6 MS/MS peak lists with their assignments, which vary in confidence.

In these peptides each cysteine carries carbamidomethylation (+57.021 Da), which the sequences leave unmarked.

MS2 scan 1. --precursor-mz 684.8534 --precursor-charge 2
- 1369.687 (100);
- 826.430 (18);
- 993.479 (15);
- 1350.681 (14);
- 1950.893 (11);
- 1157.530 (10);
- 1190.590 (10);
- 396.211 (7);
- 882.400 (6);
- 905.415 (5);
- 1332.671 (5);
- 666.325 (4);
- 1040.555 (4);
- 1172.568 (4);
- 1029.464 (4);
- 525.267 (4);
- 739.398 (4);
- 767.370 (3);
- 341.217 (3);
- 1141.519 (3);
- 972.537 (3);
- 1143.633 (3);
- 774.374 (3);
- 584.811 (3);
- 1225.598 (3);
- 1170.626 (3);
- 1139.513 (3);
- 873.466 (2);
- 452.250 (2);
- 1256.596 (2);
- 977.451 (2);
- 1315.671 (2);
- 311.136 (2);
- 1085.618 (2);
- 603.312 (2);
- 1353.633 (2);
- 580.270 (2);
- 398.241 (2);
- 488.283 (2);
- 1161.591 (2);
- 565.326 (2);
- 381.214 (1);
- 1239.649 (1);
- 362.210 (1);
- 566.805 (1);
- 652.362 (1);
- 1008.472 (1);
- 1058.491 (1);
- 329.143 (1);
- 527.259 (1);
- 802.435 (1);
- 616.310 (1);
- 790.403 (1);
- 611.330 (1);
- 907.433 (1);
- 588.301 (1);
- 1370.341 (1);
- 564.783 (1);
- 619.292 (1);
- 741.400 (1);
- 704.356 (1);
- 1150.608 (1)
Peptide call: EAQK[+86.0368]SSSIASFK
Estimated confidence: 90%
Peak identities: b3-H2O = 311.14; b3 = 329.14; y3 = 381.21; y4 = 452.25; b4-H2O = 525.27; y5 = 565.33; y10 2+ = 584.81; y11-H2O 2+ = 611.33; y6 = 652.36; y7 = 739.40; y8 = 826.43; y9 = 1040.56; b10-NH3 = 1058.49; y10-H2O = 1150.61; y11 = 1239.65

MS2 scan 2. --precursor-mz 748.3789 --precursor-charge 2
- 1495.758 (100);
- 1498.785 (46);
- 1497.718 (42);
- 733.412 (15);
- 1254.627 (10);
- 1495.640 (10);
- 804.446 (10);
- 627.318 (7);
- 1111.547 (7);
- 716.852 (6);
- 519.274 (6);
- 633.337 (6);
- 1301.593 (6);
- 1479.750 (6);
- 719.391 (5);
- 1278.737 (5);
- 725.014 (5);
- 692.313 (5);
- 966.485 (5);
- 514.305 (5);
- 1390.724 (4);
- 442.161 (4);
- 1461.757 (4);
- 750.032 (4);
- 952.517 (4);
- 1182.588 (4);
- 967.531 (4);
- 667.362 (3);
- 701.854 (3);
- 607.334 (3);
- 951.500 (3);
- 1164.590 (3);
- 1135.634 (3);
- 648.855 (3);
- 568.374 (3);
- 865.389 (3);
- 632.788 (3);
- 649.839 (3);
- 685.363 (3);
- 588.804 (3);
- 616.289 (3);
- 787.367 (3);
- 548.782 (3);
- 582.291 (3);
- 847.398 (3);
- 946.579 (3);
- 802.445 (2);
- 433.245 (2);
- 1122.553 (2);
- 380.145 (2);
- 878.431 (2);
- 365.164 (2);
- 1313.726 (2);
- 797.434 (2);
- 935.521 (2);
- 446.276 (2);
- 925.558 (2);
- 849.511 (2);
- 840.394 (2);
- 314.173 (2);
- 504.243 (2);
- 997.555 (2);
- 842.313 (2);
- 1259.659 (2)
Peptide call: IEAACFATIKDGK[+72.0211]
Estimated confidence: 30%
Could also be: IEAACFATIK[+72.0211]DGK, probability 5%; anything else, probability 65%
The peaks do not settle the modification site.
Peak identities for the leading candidate: b3 = 314.17; y4 = 519.27; y11 2+ = 627.32; b6 = 692.31; y6 = 733.41; y7 = 804.45; y8 = 951.50; y9 = 1111.55; y10-H2O = 1164.59; y10 = 1182.59; precursor = 1495.76

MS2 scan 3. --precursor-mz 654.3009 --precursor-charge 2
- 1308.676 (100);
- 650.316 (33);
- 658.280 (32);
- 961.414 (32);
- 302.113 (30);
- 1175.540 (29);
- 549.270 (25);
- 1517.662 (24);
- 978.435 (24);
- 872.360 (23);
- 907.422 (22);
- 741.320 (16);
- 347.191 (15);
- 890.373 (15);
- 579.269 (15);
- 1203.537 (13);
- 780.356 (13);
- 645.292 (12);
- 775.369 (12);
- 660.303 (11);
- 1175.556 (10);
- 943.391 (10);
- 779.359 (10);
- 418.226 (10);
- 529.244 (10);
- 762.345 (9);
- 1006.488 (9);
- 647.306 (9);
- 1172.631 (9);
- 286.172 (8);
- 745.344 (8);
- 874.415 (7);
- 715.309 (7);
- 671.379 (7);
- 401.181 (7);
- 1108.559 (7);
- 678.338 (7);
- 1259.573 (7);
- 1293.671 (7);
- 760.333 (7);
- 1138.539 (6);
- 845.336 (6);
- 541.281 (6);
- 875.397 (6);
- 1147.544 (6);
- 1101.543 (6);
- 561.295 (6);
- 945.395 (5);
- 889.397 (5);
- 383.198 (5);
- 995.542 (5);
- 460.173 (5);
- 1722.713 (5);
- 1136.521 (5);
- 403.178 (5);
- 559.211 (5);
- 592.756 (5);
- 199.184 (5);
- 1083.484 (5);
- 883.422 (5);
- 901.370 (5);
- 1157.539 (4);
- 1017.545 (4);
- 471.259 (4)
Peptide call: DWVQETMAK[+86.0368]N
Estimated confidence: 90%
Peak identities: b2 = 302.11; y2 = 347.19; b3 = 401.18; y3 = 418.23; b4 = 529.24; y4 = 549.27; b9-H2O 2+ = 579.27; precursor-H2O 2+ = 645.29; y5 = 650.32; b5 = 658.28; b6-H2O = 741.32; y6-NH3 = 762.35; y6 = 779.36; b7-H2O = 872.36; y7-H2O = 889.40; b7 = 890.37; y7 = 907.42; b8-H2O = 943.39; b8 = 961.41; y8 = 1006.49; a9 = 1147.54; b9-H2O = 1157.54; b9 = 1175.54

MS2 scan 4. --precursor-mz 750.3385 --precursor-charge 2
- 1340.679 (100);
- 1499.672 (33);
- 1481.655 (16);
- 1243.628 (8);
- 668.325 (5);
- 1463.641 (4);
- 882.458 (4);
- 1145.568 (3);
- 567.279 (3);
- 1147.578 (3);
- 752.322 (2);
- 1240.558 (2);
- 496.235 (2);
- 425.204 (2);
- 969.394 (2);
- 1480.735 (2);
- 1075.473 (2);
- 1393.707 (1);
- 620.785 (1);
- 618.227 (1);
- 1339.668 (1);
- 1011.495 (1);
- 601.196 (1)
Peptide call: QMNDEK[+86.0368]TAADYK
Estimated confidence: 40%
Could also be: anything else, probability 60%
Peak identities: y3 = 425.20; y4 = 496.24; y5 = 567.28; b5-NH3 = 601.20; b5 = 618.23; y10 2+ = 620.79; y6 = 668.33; y7 = 882.46; y8 = 1011.50; b9 = 1075.47; y10 = 1240.56; precursor = 1499.67

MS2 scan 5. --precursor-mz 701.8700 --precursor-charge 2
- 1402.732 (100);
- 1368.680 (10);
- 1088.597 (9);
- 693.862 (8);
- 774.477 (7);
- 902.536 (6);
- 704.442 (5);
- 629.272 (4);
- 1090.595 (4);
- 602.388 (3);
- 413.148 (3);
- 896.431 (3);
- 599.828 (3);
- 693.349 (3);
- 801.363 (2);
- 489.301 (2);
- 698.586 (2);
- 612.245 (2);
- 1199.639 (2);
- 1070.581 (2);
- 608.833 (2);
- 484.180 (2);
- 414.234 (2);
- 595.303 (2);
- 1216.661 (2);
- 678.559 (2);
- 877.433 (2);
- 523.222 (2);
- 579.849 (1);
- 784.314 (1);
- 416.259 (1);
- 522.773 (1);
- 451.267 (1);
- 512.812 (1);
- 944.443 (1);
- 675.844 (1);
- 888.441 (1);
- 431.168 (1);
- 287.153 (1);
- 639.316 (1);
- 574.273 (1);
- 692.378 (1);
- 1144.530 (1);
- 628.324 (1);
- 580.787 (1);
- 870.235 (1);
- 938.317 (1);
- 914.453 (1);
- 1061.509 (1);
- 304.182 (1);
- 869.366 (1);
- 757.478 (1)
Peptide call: WQDAQATLQK[+86.0368]K
Estimated confidence: 80%
Could also be: WQDAQATLQKK[+86.0368], probability 10%
The peaks do not settle the modification site.
Peak identities for the leading candidate: a2 = 287.15; b3-NH3 = 413.15; internal QATL = 414.23; b4-NH3 = 484.18; y3 = 489.30; y10-H2O 2+ = 599.83; y4 = 602.39; y10 2+ = 608.83; b5-NH3 = 612.25; b5 = 629.27; precursor-NH3 2+ = 693.35; y6 = 774.48; b7 = 801.36; b8-H2O = 896.43; y7 = 902.54; b8 = 914.45; y9-H2O = 1070.58; y9 = 1088.60; y10-NH3 = 1199.64; y10 = 1216.66; precursor = 1402.73

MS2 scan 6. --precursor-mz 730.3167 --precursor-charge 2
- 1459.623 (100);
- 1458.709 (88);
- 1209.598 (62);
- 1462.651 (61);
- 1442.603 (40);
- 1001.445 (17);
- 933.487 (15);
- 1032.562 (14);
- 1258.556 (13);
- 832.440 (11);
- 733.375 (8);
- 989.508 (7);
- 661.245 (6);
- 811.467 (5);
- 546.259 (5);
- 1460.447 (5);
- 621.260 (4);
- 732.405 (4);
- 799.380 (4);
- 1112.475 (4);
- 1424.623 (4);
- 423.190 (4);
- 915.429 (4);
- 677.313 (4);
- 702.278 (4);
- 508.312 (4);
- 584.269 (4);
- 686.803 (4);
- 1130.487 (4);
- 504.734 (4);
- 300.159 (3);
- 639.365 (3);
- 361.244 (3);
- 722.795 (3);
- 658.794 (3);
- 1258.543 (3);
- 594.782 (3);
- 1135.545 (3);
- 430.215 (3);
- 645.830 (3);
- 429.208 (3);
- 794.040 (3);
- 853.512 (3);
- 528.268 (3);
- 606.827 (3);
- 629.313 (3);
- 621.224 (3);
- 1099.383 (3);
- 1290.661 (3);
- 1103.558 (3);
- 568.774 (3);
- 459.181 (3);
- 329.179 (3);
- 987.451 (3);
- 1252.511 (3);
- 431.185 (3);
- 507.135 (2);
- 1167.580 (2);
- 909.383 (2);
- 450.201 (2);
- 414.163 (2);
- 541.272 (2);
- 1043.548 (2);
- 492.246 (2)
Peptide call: SNQESDCMFK[+86.0368]K
Estimated confidence: 30%
Could also be: SNQESDCMFKK[+86.0368], probability 10%; anything else, probability 60%
The peaks do not settle the modification site.
Peak identities for the leading candidate: y2 = 361.24; b4 = 459.18; y3 = 508.31; y9-NH3 2+ = 621.26; y4 = 639.37; b6 = 661.25; y10 2+ = 686.80; y5 = 799.38; y7 = 1001.45; b9 = 1099.38; y8-H2O = 1112.48; y8 = 1130.49; y9 = 1258.54; precursor = 1459.62

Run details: The sample was obtained from Mus musculus. Enzymatic digestion was performed using trypsin. Source instrument: timsTOF Pro. Fragments with a clear isotope pattern were recalculated as singly charged ions.